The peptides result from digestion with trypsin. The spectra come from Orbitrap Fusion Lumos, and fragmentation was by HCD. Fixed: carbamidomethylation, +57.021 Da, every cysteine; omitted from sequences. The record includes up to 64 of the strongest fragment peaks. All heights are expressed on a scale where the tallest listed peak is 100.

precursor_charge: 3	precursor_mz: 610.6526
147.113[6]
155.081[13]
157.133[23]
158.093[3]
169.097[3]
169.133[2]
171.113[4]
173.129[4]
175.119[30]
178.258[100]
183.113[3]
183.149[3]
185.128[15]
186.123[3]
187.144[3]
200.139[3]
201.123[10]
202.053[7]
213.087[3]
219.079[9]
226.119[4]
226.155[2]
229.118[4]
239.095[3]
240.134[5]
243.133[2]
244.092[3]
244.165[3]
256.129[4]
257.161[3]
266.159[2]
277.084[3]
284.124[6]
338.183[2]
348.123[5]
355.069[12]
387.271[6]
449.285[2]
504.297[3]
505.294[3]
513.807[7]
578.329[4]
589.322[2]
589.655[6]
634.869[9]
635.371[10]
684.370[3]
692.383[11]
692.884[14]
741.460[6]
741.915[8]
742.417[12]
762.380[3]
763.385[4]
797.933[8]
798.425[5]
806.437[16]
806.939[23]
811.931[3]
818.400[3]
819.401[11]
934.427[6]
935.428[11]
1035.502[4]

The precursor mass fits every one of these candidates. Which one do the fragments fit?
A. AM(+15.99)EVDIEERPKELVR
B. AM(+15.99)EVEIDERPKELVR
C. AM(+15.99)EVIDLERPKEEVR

Answer: A (AM(+15.99)EVDIEERPKELVR).

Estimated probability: 99%
Marked peaks:
175.119 → y1
387.271 → y3
741.460 → y6
449.285 → y7(2+)
513.807 → y8(2+)
578.329 → y9(2+)
634.869 → y10(2+)
692.383 → y11(2+)
741.915 → y12(2+)
806.437 → y13(2+)
219.079 → b2
348.123 → b3
158.093 → y1-17
257.161 → y2-17
505.294 → y8-17(2+)
155.081 → b2-64
284.124 → b3-64
589.322 → precursor-64(3+)
635.371 → y10(2+) 13C
692.884 → y11(2+) 13C
742.417 → y12(2+) 13C
806.939 → y13(2+) 13C